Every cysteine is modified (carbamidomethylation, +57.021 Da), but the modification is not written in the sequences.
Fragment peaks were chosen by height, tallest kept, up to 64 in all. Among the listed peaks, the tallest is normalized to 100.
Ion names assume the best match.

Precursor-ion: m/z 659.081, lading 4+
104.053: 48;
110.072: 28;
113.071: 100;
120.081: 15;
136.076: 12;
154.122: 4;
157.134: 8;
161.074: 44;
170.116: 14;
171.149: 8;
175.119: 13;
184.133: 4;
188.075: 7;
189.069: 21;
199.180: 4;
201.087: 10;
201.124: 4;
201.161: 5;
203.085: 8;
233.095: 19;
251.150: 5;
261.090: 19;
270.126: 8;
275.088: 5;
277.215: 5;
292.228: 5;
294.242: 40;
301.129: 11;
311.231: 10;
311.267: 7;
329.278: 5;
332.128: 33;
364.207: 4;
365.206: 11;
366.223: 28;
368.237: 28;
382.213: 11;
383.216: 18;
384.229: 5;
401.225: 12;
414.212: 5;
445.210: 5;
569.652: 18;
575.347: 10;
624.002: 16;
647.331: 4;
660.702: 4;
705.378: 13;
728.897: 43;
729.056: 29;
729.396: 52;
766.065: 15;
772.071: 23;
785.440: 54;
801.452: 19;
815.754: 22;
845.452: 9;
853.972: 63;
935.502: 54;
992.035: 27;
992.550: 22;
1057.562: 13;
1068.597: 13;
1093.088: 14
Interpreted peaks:
mz,ion
104.053,immonium M
110.072,immonium H
136.076,immonium Y
161.074,a2
175.119,y1
189.069,b2
201.087,internal EA
201.124,internal SL
203.085,internal AM
233.095,internal MT
251.150,internal HI
261.090,internal ME
301.129,internal YH
332.128,internal MEA
401.225,y7(2+)
414.212,internal LYH
445.210,internal EAML
569.652,y15(3+)
575.347,y5
624.002,y16(3+)
705.378,y18(3+)
728.897,y13(2+)
729.056,y19(3+)
729.396,y19(3+) 13C
772.071,y20(3+)
785.440,y14(2+)
801.452,y7
815.754,y21(3+)
845.452,y15-NH3(2+)
853.972,y15(2+)
935.502,y16(2+)
992.035,y17(2+)
1057.562,y18(2+)
1068.597,y10
1093.088,y19(2+)
Sequence: GMMEAMLYHIMTRPGIPESSLLR
Assignment confidence: 0.99
Chemical formula: C114H189N31O32S4; Monoisotopic mass: 2632.2998 Da; Intensity explained: 66%; Backbone bonds with an ion: 13 of 22; Protein: General transcription factor 3C polypeptide 1 (GTF3C1, Q12789); Protein's organism: Homo sapiens; Stretches of unproven order: G1-M2, M11-R13, P14-I16, P17-E18, S19-L22

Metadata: Organism of origin: Homo sapiens. Conditions of this sample: material: cultured cells; method: SILAC triplex (light, medium, heavy), Q Exactive HCD DDA; mixed cell types: embryonic stem cells, embryonic stem cell-derived MSC, bone marrow-derived MSC; extract: chromatin-bound protein fraction; fraction: 9. The protease here was trypsin. Ion dissociation was performed by HCD.